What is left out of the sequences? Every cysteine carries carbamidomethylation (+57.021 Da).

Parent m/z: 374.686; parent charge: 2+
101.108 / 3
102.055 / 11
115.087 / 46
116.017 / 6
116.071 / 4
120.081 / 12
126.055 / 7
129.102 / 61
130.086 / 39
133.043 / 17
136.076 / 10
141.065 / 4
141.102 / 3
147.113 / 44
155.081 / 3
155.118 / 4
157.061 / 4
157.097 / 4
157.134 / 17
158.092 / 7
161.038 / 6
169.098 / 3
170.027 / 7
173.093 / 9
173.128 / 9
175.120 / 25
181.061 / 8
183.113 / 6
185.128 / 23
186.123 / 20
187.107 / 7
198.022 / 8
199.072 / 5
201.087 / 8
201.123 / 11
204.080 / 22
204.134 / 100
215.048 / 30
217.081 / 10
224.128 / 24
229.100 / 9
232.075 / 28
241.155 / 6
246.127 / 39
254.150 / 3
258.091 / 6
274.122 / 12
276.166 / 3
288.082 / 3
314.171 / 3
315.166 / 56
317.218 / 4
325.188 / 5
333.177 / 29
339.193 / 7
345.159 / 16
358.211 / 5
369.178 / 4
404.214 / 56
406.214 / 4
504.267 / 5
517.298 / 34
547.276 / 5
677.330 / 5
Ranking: {"ACLAEGK": 0.99}
Intensity explained: 66%
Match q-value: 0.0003
From protein: NADH dehydrogenase [ubiquinone] 1 alpha subcomplex subunit 8 (CG3683-RA, B3DML8)
Species: Drosophila melanogaster
Residues the ladder does not order: none
Assigned peaks:
y1	147.113
y2	204.134
y3	333.177
y4	404.214
y5	517.298
y6	677.330
b2	232.075
b3	345.159
y1-H2O	129.102
y1-NH3	130.086
y2-H2O	186.123
y2-NH3	187.107
y3-H2O	315.166
a2	204.080
int. LA-CO	157.134
int. AE-CO	173.093
int. LA	185.128
int. AE	201.087
int. CL-CO	246.127
int. CL	274.122
int. LAE	314.171
immonium K	101.108
immonium E	102.055
immonium C(cam)	133.043

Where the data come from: Taxon: Drosophila melanogaster. The sample: extract: affinity pull-down. Protein digestion was performed with trypsin. The measurements used Q Exactive as the mass spectrometer and HCD for fragmentation.